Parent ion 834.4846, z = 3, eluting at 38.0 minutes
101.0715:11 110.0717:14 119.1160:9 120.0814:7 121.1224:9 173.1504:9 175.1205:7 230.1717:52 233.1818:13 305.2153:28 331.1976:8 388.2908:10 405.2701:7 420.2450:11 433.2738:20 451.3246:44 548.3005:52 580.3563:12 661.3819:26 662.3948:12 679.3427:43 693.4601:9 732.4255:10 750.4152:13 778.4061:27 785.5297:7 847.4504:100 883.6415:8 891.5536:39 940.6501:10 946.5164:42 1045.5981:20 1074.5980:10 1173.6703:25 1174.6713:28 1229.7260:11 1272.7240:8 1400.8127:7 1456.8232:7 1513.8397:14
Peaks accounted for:
| m/z | ion |
|---|---|
| 451.3246 | y1 |
| 940.6501 | y3 |
| 1229.7260 | y5 |
| 1456.8232 | y7 |
| 433.2738 | b1 |
| 548.3005 | b2 |
| 661.3819 | b3 |
| 732.4255 | b4 |
| 847.4504 | b5 |
| 946.5164 | b6 |
| 1045.5981 | b7 |
| 1272.7240 | b9 |
| 405.2701 | a1 |
| 101.0715 | immonium Q |
| 305.2153 | tag ion |
Top hit: (tmtpro)-QDLADVVQVC(cam)EGK(tmtpro)K(tmtpro), 0.99
Formula: C90[13C]21H188N22[15N]6O33S
Precursor mass error: +7.1 ppm
Bond coverage: 10 of 13
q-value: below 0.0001
Protein match: Cytoplasmic dynein 1 heavy chain 1 (Dync1h1, Q9JHU4)
Species: Mus musculus
Observed mass: 2500.432 Da
Stretches of unproven order: Q8-V9, C10-E11, G12-K13

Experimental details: Taxonomy: Mus musculus. Sample conditions: material: medial prefrontal cortex. enzyme=trypsin. Spectra from Orbitrap Fusion Lumos.